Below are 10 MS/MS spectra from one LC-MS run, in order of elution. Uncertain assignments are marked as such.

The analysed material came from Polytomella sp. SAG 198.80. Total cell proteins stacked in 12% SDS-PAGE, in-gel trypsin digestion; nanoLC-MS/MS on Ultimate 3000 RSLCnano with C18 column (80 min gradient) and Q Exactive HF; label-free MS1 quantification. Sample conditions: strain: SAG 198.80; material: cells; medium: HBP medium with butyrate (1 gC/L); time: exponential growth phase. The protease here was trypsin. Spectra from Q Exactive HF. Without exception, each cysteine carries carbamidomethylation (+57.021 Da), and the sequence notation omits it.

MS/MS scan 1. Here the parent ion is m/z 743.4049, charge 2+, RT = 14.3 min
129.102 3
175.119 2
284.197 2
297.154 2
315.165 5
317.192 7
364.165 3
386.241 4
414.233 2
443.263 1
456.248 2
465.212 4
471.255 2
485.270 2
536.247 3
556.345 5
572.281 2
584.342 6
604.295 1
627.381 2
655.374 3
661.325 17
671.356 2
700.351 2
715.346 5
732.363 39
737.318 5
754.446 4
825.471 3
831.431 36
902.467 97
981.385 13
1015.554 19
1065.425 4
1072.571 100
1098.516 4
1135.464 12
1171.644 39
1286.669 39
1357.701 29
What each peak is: {"y1+ +R": 175.12, "y3+ +AA": 317.19, "y7+": 661.33, "y8+ +A": 732.36, "y9+ +V": 831.43, "y10+ +A": 902.47, "y11+ +I": 1015.55, "y12+ +G": 1072.57, "y13+ +V": 1171.64, "y14+ +D": 1286.67, "y15+ +A": 1357.70, "b3+ +KAD": 315.17, "b4+ +V": 414.23, "b5+ +G": 471.26, "b6+ +I": 584.34, "b7+ +A": 655.37, "b8+ +V": 754.45, "b3-H2O+": 297.15, "a4+": 386.24, "a5+": 443.26, "a6+": 556.35, "a7+": 627.38, "internal IAV": 284.20}
Sequence: KADVGIAVAGATDAAR (99%)

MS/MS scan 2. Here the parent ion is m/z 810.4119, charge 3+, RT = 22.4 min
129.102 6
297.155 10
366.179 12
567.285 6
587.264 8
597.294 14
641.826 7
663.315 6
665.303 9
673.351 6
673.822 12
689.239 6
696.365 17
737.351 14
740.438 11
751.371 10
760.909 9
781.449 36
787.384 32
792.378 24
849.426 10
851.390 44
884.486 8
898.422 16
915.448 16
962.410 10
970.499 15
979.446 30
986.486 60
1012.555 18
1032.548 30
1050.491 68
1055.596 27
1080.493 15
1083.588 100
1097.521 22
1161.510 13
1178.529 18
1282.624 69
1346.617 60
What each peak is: {"y6+": 737.35, "y7+ +N": 851.39, "y8+ +Q": 979.45, "y9+ +A": 1050.49, "y10+ +Q": 1178.53, "y12+ +PA": 1346.62, "y12++": 673.82, "b7+": 740.44, "b9+ +GS": 884.49, "b10+ +Q": 1012.56, "b11+ +A": 1083.59, "y1-H2O+": 129.10, "y6-CH4SO+": 673.35, "y8-CH4SO+": 915.45, "y8-NH3+": 962.41, "y9-CH4SO+": 986.49, "y10-NH3+": 1161.51, "y12-CH4SO+": 1282.62, "y12-NH3++": 665.30, "a11+": 1055.60, "internal QAP": 297.16}
Sequence: KVGVIGWGSQAPAQAQNM[Oxidation]QDSLK (90%)

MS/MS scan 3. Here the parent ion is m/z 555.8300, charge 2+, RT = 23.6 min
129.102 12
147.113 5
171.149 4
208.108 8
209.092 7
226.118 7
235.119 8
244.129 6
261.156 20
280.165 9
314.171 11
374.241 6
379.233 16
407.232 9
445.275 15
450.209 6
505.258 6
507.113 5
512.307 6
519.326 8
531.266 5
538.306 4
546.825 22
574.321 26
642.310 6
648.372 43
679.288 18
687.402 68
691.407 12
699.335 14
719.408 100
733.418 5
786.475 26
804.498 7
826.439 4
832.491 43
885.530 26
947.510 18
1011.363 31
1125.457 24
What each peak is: {"y1+ +K": 147.11, "y2+ +N": 261.16, "y3+ +I": 374.24, "y4+ +A": 445.28, "y5+ +E": 574.32, "y6+ +L": 687.40, "y7+ +V": 786.48, "y8+ +V": 885.53, "b2+ +QP": 226.12, "y1-H2O+": 129.10, "y2-NH3+": 244.13, "b2-H2O+": 208.11, "b2-NH3+": 209.09, "b4-NH3+": 407.23, "b5-H2O+": 519.33, "b6-H2O+": 648.37, "b7-H2O+": 719.41, "b8-H2O+": 832.49, "b9-NH3+": 947.51, "prec-H2O++": 546.83, "internal LEA": 314.17}
Sequence: QPVVLEAINK (99%)

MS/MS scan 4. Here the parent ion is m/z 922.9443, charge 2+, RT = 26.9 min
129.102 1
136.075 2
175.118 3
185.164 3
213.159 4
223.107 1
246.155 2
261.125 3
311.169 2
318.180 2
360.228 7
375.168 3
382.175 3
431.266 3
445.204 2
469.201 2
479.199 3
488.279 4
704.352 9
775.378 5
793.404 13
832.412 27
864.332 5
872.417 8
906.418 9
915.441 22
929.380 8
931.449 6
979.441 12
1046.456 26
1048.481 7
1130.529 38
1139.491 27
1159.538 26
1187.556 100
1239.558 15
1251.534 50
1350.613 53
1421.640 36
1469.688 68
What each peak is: {"y1+ +R": 175.12, "y2+ +A": 246.16, "y4+ +EI": 488.28, "y6+ +SE": 704.35, "y8+ +GA": 832.41, "y9+ +M[Oxidation]": 979.44, "b2+ +IV": 213.16, "b3+ +F": 360.23, "b4+ +A": 431.27, "y12-CH4SO+": 1187.56, "a2+": 185.16, "imm Y": 136.08}
Sequence: IVFAYGSQM[Oxidation]GASEEIAR (90%)

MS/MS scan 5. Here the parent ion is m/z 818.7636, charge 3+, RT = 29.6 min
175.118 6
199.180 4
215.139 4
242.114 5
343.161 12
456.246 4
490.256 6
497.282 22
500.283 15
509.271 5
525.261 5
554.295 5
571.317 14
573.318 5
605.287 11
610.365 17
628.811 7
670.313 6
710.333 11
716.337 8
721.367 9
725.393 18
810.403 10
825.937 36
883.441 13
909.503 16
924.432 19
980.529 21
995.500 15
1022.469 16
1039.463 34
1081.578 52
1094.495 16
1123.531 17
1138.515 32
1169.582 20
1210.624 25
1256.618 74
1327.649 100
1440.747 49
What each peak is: {"y1+ +R": 175.12, "y4+ +PEV": 500.28, "y5+ +A": 571.32, "y11+": 1169.58, "y12+ +S": 1256.62, "y12++": 628.81, "y13+ +A": 1327.65, "y14+ +I": 1440.75, "y16++ +PI": 825.94, "y5-NH3+": 554.30, "b3-H2O+": 242.11, "b4-H2O+": 343.16, "b5-H2O+": 456.25, "b10-H2O+": 883.44, "internal TI": 215.14}
Sequence: TSATIASTAPIIASSSSSHLAPEVR (90%)

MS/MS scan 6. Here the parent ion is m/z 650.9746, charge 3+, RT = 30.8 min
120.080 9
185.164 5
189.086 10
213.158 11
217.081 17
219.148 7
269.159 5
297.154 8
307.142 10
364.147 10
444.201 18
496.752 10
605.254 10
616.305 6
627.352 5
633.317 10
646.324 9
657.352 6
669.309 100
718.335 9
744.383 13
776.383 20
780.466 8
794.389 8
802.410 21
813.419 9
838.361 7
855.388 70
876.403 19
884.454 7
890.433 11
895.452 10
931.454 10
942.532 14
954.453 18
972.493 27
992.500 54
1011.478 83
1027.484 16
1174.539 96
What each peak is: {"y2+ +CK": 307.14, "y3+ +H": 444.20, "y5+ +PQ": 669.31, "y6+ +W": 855.39, "y7+ +V": 954.45, "y8+ +G": 1011.48, "y9+ +Y": 1174.54, "y14++": 794.39, "b2+ +SE": 217.08, "b3+ +F": 364.15, "y6-NH3+": 838.36, "a2+": 189.09, "imm F": 120.08}
Sequence: SEFVGGTVYGVWPQHCK (99%)

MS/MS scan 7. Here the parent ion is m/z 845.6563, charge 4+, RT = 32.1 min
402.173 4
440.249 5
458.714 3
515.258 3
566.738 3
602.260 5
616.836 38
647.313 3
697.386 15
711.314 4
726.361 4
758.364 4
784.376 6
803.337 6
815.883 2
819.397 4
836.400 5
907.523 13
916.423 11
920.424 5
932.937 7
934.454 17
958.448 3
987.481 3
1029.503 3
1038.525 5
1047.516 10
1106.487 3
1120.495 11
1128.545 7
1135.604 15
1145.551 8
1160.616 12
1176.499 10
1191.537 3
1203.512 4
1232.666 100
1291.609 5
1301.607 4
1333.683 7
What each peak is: {"y7+": 711.31, "y15++": 758.36, "y16++ +D": 815.88, "y24+++": 784.38, "b7+": 803.34, "b7++": 402.17, "b8+ +I": 916.42, "b8++": 458.71, "b9+ +I": 1029.50, "b9++": 515.26, "b18++": 932.94, "y7-CH4SO+": 647.31, "y15-CH4SO++": 726.36}
Sequence: ANHDDHLIIVGDAAGHIDPLTGEGIHTAM[Oxidation]MGGK (30%); ANHDDHLIIVGDAAGHIDPLTGEGIHTAMM[Oxidation]GGK (30%)
The peaks do not settle the modification site.

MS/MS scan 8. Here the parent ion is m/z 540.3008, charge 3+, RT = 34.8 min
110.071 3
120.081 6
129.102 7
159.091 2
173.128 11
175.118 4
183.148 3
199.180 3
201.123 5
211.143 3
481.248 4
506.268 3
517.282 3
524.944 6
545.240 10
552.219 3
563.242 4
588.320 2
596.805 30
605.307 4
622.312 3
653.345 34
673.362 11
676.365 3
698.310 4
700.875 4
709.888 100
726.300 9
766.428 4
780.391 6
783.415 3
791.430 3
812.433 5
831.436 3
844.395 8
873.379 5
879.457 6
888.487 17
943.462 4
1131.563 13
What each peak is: {"y1+ +R": 175.12, "y6+": 673.36, "y10++": 596.81, "y11++ +L": 653.35, "y12++ +L": 709.89, "y13++ +I": 766.43, "b2+ +SI": 201.12, "y7-NH3+": 812.43, "b11-NH3++": 622.31, "a2+": 173.13, "imm F": 120.08}
Sequence: SILLDTFRGEQALR (90%)
Likely also present: FGDKDYFKPLVDAIHNM[Oxidation]K/4 at m/z 539.27, with b5+ 563.24, y7+ 844.40, b7+ 873.38, y8+ 943.46

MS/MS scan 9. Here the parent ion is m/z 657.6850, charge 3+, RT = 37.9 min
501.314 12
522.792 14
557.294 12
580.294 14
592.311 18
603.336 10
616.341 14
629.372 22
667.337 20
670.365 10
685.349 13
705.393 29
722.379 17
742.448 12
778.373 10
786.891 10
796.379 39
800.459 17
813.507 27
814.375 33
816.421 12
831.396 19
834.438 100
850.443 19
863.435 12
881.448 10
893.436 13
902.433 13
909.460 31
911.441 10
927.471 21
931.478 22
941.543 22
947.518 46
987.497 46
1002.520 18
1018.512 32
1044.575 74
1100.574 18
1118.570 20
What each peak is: {"y5+": 592.31, "y6+ +L": 705.39, "y7+ +E": 834.44, "y8+ +I": 947.52, "y9+ +P": 1044.58, "y9++": 522.79, "b6+": 685.35, "b8+ +EI": 927.47, "y7-H2O+": 816.42, "y12-H2O++": 670.37, "b6-H2O+": 667.34, "b7-H2O+": 796.38, "b8-H2O+": 909.46}
Sequence: EQIDKAEIPIELCTLAK (90%)

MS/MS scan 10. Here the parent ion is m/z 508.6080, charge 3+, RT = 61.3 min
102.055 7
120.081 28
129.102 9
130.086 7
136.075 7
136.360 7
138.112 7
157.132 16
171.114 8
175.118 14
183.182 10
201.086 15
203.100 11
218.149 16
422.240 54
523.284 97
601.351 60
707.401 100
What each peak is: {"y2+ +AK": 218.15, "y4+ +GF": 422.24, "y5+ +T": 523.28, "y7+ +AL": 707.40, "b2+ +LG": 171.11, "y1-H2O+": 129.10, "y1-NH3+": 130.09, "internal EA": 201.09, "imm E": 102.06, "imm F": 120.08}
Sequence: LGVEAFAEALTGFAK (90%)